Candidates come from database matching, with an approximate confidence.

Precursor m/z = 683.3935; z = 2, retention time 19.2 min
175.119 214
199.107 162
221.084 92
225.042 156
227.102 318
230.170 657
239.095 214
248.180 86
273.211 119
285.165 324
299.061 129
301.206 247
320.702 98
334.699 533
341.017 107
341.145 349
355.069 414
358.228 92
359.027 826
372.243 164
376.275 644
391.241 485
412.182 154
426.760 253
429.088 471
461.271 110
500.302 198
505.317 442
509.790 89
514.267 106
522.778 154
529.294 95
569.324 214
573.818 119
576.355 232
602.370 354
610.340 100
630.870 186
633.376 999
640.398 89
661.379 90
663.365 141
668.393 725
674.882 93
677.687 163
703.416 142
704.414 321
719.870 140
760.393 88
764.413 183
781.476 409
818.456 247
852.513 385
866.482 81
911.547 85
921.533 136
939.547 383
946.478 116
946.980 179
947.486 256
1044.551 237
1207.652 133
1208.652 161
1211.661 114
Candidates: {"(tmt)-AAQYTPEK(tmt)": "99%"}
Modifications: a TMT 6/10/11-plex tag on the N-terminus and a TMT 6/10/11-plex tag on K8 | Molecular formula: C56[13C]8H102N12[15N]2O18 | Calculated monoisotopic mass: 1364.7706 Da | Explained intensity: 22%
Peak labels: 230.170 is intact tag; 273.211 is a1; 301.206 is b1; 372.243 is b2; 376.275 is y1; 500.302 is b3; 505.317 is y2; 602.370 is y3; 663.365 is b4; 674.882 is prec-17^2+; 703.416 is y4; 764.413 is b5; 866.482 is y5

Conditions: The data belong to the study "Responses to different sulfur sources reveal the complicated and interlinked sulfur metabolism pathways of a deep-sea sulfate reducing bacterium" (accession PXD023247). The sample derives from Oceanidesulfovibrio marinus. Conditions of this sample: run type: fraction series; strain: CS1; material: cells. Protein cleavage by trypsin. The spectra come from Q Exactive Plus, and fragmentation was by HCD.